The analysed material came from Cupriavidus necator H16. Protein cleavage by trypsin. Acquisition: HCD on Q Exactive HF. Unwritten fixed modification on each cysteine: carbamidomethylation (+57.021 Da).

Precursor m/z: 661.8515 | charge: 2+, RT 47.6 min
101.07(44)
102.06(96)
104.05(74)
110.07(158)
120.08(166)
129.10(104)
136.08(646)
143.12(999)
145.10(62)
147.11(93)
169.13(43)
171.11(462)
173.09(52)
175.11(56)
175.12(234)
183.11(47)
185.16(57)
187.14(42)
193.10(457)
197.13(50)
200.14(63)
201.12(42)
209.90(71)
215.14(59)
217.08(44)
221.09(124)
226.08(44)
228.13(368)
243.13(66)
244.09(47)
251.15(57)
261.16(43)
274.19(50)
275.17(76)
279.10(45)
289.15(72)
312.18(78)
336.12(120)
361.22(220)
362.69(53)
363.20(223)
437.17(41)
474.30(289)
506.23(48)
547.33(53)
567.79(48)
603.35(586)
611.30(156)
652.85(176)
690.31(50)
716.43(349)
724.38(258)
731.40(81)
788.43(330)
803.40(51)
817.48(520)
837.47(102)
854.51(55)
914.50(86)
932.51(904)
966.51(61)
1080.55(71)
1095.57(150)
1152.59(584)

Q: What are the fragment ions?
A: 102.06 is imm E; 136.08 is imm Y; 143.12 is a2; 171.11 is b2; 175.12 is y1; 183.11 is int(LS-H2O); 187.14 is int(TL-CO); 193.10 is int(GY-CO); 197.13 is int(TL-H2O); 200.14 is a3; 201.12 is int(LS); 215.14 is int(TL); 217.08 is int(DT); 221.09 is int(GY); 228.13 is b3; 243.13 is int(LE); 274.19 is y2; 279.10 is int(YD); 336.12 is int(GYD); 361.22 is y3; 437.17 is int(GYDT); 474.30 is y4; 506.23 is b5; 567.79 is y10-H2O 2+; 603.35 is y5; 652.85 is prec-H2O 2+; 716.43 is y6; 817.48 is y7; 914.50 is y8-H2O; 932.51 is y8; 1095.57 is y9; 1152.59 is y10

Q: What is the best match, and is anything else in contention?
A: {"GLGYDTLELSVR": 0.99}

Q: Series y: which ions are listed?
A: y1, y2, y3, y4, y5, y6, y7, y8, y9 and y10.

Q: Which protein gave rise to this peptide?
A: Small ribosomal subunit biogenesis GTPase RsgA (rsgA, Q0K881), residues 154 to 165.

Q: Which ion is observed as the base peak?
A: The peak at m/z 143.12 belongs to a2, i.e. the first 2 residues (GL), charge 1+, minus CO.

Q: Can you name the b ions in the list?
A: b2, b3 and b5.